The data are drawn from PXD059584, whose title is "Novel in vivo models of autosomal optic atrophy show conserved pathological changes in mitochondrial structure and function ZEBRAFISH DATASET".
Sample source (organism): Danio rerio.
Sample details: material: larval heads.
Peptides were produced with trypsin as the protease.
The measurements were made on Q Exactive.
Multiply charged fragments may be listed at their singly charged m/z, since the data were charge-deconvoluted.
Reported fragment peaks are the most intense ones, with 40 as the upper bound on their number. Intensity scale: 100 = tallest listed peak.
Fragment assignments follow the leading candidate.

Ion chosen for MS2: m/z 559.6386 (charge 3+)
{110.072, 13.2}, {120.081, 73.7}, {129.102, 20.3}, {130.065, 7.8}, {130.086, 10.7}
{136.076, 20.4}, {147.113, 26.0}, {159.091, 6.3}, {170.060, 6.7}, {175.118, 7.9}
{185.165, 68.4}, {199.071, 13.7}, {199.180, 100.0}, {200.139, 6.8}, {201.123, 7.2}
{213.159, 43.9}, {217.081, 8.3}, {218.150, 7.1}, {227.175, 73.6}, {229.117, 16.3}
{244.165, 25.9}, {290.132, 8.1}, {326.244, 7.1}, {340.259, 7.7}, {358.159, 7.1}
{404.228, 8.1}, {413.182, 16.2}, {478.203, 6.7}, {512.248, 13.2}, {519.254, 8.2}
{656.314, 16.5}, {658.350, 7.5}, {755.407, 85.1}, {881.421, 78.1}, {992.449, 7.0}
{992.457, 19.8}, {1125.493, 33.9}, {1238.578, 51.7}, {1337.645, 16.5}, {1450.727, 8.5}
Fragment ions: 199.180 = a2, 881.421 = y7, 227.175 = b2, 185.165 = internal LV-CO, 1238.578 = y10, 213.159 = internal LV, 1125.493 = y9, 147.113 = y1, 129.102 = y1-H2O, 992.457 = y8-H2O, 656.314 = y5, 1337.645 = y11, 229.117 = internal ID, 110.072 = imm. H, 130.086 = y1-NH3, 1450.727 = y12, 519.254 = y4, 404.228 = y3, 340.259 = b3, 201.123 = y2-NH3, 326.244 = internal LLV, 358.159 = internal IDE, 218.150 = y2, 200.139 = y2-H2O, 478.203 = internal PQHD, 159.091 = imm. W
Candidates, best first: {"ILLVIDEPQHDWAK": "99%"}
Modified residues: none | Calculated mass: 1675.8934 Da | Share of listed intensity explained: 69% | Backbone bonds with an ion: 10 of 13 | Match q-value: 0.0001 | Protein match: Synapsin IIa (syn2a, F1R0A8) | Species: Danio rerio | Observed mass: 1675.894 Da